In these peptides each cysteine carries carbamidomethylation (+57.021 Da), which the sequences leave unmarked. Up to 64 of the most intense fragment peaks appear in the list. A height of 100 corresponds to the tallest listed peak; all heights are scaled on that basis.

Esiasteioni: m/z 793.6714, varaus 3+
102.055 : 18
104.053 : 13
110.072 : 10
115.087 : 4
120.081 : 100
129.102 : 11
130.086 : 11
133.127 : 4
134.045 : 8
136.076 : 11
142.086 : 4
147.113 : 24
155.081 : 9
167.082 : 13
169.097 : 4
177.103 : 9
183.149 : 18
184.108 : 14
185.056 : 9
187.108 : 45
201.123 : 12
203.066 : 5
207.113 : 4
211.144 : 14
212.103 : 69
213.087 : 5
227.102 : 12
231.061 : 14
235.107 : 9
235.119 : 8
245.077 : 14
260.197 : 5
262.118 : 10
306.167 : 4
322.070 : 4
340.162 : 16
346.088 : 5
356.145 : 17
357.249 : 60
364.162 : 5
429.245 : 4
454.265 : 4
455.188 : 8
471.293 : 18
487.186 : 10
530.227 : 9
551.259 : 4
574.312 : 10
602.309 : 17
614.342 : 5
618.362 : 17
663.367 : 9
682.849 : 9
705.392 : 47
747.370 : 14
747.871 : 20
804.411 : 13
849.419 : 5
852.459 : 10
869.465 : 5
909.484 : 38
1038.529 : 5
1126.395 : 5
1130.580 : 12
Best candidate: DVPNPNQDDDDDEGFSFNPLK isolated at M+1 [40%]; DVPNPN[Deamidated]QDDDDDEGFSFNPLK [20%]; DVPN[Deamidated]PNQDDDDDEGFSFNPLK [15%]; DVPNPNQ[Deamidated]DDDDDEGFSFNPLK [15%]
Organism: Homo sapiens
Precursor neutral mass: 2377.992 Da (M+1 peak)
Peak assignments, taking the likeliest candidate:
imm(E): 102.055
imm(F): 120.081
y1-H2O: 129.102
y1-NH3: 130.086
y1: 147.113
int. PL-CO: 183.149
int. PN-CO: 184.108
a2: 187.108
int. DD-CO: 203.066
int. FS-CO: 207.113
int. PL: 211.144
int. PN: 212.103
int. DD: 231.061
int. FS: 235.107
int. DE: 245.077
y2: 260.197
int. FN: 262.118
int. PNQ: 340.162
int. DDD: 346.088
y3: 357.249
y4-NH3: 454.265
int. PNQD: 455.188
y4: 471.293
int. PNPNQ: 551.259
y5: 618.362
y6: 705.392
y7: 852.459
y8: 909.484
y9: 1038.529

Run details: The biological source of the sample is Homo sapiens. Recorded for this sample: material: T lymphocyte nuclei; extract: TiO2 phosphopeptide enrichment; silac mix: resting vs IL-2 stimulated 5 min. The peptides result from digestion with trypsin. The fragmentation method was HCD.